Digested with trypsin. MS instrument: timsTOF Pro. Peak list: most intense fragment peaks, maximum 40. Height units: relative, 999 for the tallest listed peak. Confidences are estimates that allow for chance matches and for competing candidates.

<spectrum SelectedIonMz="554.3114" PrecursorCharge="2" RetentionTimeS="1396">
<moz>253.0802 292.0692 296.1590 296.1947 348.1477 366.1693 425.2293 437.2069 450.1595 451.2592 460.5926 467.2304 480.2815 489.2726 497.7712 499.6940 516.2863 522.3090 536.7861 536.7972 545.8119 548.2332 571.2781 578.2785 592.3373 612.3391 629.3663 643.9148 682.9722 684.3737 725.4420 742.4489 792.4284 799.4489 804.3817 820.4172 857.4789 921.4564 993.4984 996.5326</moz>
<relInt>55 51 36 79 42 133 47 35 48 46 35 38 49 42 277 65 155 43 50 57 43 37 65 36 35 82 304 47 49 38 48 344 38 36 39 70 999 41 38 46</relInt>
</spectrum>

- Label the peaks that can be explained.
  516.2863 = y4+; 629.3663 = y5+; 742.4489 = y6+; 857.4789 = y7+; 497.7712 = y8++; 366.1693 = b3+; 592.3373 = b5+; 820.4172 = b7+; 612.3391 = y5-NH3+; 792.4284 = a7+

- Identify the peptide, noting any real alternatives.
  1. LHDILNNLR (confidence 0.99)

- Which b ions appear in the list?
  b3, b5 and b7.